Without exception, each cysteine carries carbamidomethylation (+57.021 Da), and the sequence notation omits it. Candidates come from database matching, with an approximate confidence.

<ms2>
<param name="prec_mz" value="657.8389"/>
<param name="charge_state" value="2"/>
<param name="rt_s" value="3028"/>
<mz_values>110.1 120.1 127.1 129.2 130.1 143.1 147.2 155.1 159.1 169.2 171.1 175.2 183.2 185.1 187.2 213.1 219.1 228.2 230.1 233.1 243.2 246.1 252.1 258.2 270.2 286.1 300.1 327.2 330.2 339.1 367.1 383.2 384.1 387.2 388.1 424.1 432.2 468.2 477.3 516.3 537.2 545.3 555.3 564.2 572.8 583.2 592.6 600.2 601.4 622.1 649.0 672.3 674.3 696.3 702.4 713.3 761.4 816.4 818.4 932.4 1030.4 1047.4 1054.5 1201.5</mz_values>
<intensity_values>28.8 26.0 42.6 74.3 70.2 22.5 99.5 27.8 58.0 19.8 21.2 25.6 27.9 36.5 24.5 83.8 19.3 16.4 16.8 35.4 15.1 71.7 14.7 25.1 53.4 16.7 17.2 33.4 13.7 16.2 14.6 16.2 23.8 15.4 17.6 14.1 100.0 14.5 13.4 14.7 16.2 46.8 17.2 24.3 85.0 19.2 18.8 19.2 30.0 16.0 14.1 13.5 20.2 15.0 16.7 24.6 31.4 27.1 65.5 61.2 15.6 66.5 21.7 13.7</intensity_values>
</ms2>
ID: LGPDNGSEIWVK
Confidence: confident
Modifications: none; Elemental formula: C59H91N15O19; Monoisotopic mass: 1313.6616 Da; Cleavages seen: 11 of 11; Neutral mass: 1313.663 Da
What each peak is: y1+ (147.2), y2+ (246.1), y3+ (432.2), y4+ (545.3), y5+ (674.3), y6+ (761.4), y7+ (818.4), y8+ (932.4), y9+ (1047.4), y10++ (572.8), y11+ (1201.5), y11++ (601.4), b2+ (171.1), b4+ (383.2), y2-H2O+ (228.2), b6-NH3+ (537.2), a2+ (143.1), parent-H2O++ (649.0), immonium W (159.1)

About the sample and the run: Source species: Salmonella phage SPN3US. The sample: material: cells; medium: M9CA medium with glucose. Protease for the digest: trypsin. The experiment used Orbitrap Fusion Lumos as its mass spectrometer. Fragment m/z values are accurate only to about 0.5.